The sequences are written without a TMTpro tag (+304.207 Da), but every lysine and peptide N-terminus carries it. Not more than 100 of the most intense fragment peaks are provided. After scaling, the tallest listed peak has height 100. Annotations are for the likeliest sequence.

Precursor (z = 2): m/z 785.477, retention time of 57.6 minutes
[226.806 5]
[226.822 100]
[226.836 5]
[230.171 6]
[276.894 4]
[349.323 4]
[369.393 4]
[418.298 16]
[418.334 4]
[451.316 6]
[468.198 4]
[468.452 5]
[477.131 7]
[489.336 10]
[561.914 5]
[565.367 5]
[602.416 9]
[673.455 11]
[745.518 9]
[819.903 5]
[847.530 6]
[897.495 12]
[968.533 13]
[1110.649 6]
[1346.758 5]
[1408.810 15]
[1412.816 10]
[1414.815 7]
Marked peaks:
ion	m/z
b1	418.298
y1	451.316
b2	489.336
y3	565.367
b3	602.416
b4	673.455
b6	847.530
y7	897.495
y8	968.533
Proposed peptide: LALASSSAGGK
Confidence: 0.99
Modified residues: only the fixed ones
Chemical formula: C56[13C]14H122N14[15N]4O21
Monoisotopic mass: 1568.9383 Da
Explained intensity: 30%
Cleavages seen: 7 of 10
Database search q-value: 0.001
Protein's organism: Bdellovibrio bacteriovorus
Neutral mass: 1568.939 Da
Order not shown by the fragments: S7-A8

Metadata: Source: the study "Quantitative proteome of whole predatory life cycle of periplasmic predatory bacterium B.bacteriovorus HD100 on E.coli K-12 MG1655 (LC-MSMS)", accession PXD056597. The sample material stems from Bdellovibrio bacteriovorus HD100. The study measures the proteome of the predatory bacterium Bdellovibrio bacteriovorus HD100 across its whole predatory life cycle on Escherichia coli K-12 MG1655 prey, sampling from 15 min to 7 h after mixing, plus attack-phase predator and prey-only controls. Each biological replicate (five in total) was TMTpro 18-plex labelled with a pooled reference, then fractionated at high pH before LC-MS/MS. Sample details: strain: HD100 and K-12 MG1655; material: cell pellet; genotype: wild type; medium: Ca/HEPES buffer. Digestion was done with trypsin. MS instrument: Orbitrap Fusion Lumos.